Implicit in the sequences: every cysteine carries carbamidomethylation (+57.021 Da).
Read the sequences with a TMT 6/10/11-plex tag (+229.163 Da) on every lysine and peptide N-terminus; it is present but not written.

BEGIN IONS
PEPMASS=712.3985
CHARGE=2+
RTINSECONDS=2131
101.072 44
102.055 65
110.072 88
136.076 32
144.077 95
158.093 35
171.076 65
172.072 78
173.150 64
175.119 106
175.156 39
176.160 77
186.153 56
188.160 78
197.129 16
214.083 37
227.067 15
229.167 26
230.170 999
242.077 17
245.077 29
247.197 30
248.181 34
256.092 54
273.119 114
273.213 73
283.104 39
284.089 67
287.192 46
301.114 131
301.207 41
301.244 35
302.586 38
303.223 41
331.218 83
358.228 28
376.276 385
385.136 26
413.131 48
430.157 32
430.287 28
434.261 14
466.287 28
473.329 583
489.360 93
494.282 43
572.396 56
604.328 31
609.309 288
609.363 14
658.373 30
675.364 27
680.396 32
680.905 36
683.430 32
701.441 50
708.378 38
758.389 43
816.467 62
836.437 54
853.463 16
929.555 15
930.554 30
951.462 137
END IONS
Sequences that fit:
1. TYDVQDPK, secure
Chemical formula: C58[13C]8H104N12[15N]2O20
Theoretical neutral mass: 1422.7760 Da
Precursor mass error: +4.5 ppm
Intensity explained: 53%
Bond coverage: 7 of 7
Peaks accounted for: {"101.072": "immonium Q", "136.076": "immonium Y", "230.170": "intact tag", "303.223": "a1", "331.218": "b1", "376.276": "y1", "466.287": "a2", "473.329": "y2", "494.282": "b2", "609.309": "b3", "708.378": "b4", "836.437": "b5", "951.462": "b6"}

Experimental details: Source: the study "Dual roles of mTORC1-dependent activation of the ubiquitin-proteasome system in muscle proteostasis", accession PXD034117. The sample material stems from Mus musculus. The sample: material: skeletal muscle. Protein cleavage by trypsin. Run on Q Exactive HF.